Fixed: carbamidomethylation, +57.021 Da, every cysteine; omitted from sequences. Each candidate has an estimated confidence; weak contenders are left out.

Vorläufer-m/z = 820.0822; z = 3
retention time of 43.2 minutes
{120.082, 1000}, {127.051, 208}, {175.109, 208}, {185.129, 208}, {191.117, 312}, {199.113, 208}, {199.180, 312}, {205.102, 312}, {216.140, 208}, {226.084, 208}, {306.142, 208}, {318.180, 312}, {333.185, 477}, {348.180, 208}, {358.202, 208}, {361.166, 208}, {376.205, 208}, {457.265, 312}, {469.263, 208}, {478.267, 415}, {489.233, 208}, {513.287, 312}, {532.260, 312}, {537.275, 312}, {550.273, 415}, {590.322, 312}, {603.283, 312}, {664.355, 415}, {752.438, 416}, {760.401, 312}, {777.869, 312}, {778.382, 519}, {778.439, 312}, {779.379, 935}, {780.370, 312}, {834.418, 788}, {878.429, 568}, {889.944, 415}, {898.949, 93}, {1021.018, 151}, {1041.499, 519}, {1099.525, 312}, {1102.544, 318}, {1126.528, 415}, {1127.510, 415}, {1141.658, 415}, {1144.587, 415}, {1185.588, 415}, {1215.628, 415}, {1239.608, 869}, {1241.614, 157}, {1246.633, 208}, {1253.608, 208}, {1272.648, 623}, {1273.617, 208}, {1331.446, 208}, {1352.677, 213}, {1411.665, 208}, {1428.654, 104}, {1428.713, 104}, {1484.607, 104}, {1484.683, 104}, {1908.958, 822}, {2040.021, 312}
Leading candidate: LGFTMLQLSDLLDNGHAVAESAR
Conf.: 99%
Modifications: none
Elemental formula: C106H172N30O35S
Calculated monoisotopic mass: 2457.2322 Da
Error: -3.0 ppm
Share of listed intensity explained: 36%
Cleavages seen: 11 of 22
From protein: BTB/POZ domain and ankyrin repeat-containing protein (CEY00_Acc22580, A0A2R6Q2Y4)
Residues: 113-135
Taxon: Actinidia chinensis
Stretches of unproven order: L1-G2, L6-Q7, S9-D10, D13-H16, A17-E20, S21-R23
Annotation:
ion	m/z
y3	333.19
y11	1126.53
y12	1239.61
y13	1352.68
y15^2+	777.87
y16^2+	834.42
y18	1908.96
y19	2040.02
y21^2+	1144.59
b3	318.18
b5	550.27
b16^2+	878.43
y17-NH3^2+	889.94
b5-H2O	532.26
internal GFT	306.14
F immonium	120.08

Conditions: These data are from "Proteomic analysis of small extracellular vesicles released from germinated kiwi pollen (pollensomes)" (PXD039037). The sample material stems from Actinidia chinensis. The sample: material: extracellular vesicles from pollen; treatment: germinated pollen; medium: germination medium (10% sucrose, boric acid, calcium nitrate). The peptides come from proteins digested with trypsin. Measurements were performed with TripleTOF 6600 as the instrument.